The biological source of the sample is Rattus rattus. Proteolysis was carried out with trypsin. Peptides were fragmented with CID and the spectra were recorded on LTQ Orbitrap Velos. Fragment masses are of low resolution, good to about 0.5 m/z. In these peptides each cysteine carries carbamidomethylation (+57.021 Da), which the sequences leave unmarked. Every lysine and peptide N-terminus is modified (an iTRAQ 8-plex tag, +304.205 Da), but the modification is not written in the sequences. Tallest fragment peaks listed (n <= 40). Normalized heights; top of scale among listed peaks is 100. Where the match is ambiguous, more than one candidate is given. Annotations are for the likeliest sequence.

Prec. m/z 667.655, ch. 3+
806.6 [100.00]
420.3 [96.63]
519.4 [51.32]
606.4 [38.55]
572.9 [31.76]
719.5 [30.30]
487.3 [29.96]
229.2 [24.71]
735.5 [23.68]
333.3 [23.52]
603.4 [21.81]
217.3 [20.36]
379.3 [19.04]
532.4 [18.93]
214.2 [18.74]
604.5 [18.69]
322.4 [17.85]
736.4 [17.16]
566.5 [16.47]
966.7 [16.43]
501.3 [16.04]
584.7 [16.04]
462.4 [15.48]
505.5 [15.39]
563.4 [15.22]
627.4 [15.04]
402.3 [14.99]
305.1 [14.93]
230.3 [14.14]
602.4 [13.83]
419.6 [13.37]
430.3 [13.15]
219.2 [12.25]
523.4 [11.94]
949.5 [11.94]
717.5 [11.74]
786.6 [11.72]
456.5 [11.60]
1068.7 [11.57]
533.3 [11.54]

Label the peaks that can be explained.
333.3 -> y3+ +ASR, 420.3 -> y4+ +S, 519.4 -> y5+ +V, 735.5 -> y7+ +DT, 966.7 -> y9+ +CA, 606.4 -> b3+ +EGD, 719.5 -> b4+ +L, 402.3 -> y4-H2O+, 501.3 -> y5-H2O+, 602.4 -> y6-H2O+, 717.5 -> y7-H2O+, 949.5 -> y9-NH3+, 806.6 -> y8+ or b5+

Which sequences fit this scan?
1) EGDLSQTCADTVSASR (confidence 0.99)

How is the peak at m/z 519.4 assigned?
The ion y5+ gives the peak at m/z 519.4; it corresponds to the last 5 residues (VSASR), charge 1+.